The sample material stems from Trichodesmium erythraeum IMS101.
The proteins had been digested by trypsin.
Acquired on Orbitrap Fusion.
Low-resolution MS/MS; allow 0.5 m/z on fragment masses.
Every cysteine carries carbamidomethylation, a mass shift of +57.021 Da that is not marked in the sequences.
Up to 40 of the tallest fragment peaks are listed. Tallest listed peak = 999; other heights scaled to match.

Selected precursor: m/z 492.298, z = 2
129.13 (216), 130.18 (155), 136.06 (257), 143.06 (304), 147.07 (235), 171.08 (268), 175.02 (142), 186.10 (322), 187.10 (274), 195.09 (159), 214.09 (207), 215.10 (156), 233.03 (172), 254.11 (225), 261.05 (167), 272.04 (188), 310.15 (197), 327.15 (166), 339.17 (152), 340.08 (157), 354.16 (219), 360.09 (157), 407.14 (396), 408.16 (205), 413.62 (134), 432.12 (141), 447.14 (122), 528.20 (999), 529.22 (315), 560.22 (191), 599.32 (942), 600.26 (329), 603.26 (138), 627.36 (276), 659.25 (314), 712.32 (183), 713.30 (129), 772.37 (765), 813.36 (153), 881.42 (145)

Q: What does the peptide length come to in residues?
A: It contains 11 residues.

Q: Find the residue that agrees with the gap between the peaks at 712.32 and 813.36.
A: They sit 101.04 apart, and that matches threonine (T) (residue mass 101.05).

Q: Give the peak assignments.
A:
mz,ion
147.07,y1 +K
360.09,y4 +GGV
528.20,y6 +PA
599.32,y7 +A
712.32,y8 +L
813.36,y9 +T
407.14,y9 2+
171.08,b2 +GL
272.04,b3 +T
129.13,y1-H2O
254.11,b3-H2O
143.06,a2
529.22,y6 M+1
600.26,y7 M+1

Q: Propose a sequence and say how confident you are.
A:
1. GLTLAPAGGVK 99%

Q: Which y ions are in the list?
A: y1, y4, y6, y7, y8 and y9.

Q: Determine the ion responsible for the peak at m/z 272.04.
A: Ion b3 is the peak at m/z 272.04: the first 3 residues (GLT), charge 1+.

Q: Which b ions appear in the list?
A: b2 and b3.